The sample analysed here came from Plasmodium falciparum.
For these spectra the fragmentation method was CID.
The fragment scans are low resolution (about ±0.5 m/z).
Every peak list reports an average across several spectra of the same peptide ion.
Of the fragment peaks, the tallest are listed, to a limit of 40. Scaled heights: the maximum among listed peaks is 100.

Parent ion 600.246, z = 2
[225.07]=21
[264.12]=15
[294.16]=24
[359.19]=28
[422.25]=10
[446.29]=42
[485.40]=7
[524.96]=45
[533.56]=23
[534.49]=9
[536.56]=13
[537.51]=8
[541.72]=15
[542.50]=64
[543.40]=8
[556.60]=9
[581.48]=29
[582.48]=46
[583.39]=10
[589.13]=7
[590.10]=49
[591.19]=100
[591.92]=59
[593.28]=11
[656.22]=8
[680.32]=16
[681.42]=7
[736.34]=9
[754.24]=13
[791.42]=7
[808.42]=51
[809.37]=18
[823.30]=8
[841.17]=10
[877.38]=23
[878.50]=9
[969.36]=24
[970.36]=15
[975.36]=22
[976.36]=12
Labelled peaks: 359.19 [y3 +PSR], 446.29 [y4 +S], 593.28 [y5 +F], 680.32 [y6 +S], 808.42 [y7 +Q], 975.36 [y8 +S[Phospho]], 225.07 [b2 +SH], 754.24 [b6], 841.17 [b7 +S], 791.42 [y7-17], 877.38 [y8-98], 294.16 [b3-98], 422.25 [b4-98], 589.13 [b5-18], 590.10 [b5-17], 656.22 [b6-98], 823.30 [b7-18], 591.19 [prec-18^2], 681.42 [y6 iso1], 809.37 [y7 iso1], 878.50 [y8-98 iso1], 976.36 [y8 iso1]
Proposed sequence: SHS[Phospho]QSFSPSR (99%)
Elemental formula: C46H71N16O20P | Monoisotopic mass: 1198.4768 Da | Matched intensity: 55% | Backbone bonds with an ion: 6 of 9